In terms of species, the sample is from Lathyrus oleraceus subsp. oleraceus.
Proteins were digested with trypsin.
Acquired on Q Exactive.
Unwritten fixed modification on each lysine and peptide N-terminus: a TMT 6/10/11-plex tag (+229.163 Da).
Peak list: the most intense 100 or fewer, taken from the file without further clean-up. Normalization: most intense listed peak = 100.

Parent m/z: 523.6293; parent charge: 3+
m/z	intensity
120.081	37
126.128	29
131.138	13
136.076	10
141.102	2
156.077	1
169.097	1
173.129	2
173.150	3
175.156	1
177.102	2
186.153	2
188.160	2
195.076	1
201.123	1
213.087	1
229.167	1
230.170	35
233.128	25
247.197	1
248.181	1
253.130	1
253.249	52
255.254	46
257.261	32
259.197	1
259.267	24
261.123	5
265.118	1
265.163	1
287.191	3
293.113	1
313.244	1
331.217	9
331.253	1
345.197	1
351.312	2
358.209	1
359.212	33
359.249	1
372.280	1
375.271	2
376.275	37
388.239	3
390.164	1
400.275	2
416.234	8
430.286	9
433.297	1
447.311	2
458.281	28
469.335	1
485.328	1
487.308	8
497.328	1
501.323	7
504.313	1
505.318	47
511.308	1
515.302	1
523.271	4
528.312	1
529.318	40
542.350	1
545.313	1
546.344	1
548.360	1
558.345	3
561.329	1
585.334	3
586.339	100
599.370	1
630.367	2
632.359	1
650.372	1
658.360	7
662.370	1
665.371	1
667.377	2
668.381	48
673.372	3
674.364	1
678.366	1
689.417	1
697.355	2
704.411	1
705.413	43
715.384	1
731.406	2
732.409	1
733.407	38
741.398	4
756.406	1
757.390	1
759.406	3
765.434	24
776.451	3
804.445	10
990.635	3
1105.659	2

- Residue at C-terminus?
  It is lysine (K).

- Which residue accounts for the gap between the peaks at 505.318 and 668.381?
  Between the peaks lies a gap of 163.063, matching tyrosine (Y), for which the residue mass is 163.063.

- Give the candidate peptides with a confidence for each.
  EVAGFAPYEK [very strong, 99%]

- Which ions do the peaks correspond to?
  120.081 -> Imm-F, 126.128 -> reporter ion, 131.138 -> reporter ion, 136.076 -> Imm-Y, 141.102 -> int(AP-28), 169.097 -> int(AP), 230.170 -> intact tag, 233.128 -> int(PY-28), 261.123 -> int(PY), 265.118 -> int(YE-28), 293.113 -> int(YE), 331.217 -> a1, 359.212 -> b1, 359.249 -> y1-17, 376.275 -> y1, 390.164 -> int(PYE), 430.286 -> a2, 458.281 -> b2, 487.308 -> y2-18, 501.323 -> a3, 505.318 -> y2, 511.308 -> b3-18, 529.318 -> b3, 558.345 -> a4, 586.339 -> b4, 650.372 -> y3-18, 668.381 -> y3, 705.413 -> a5, 733.407 -> b5, 765.434 -> y4, 776.451 -> a6, 804.445 -> b6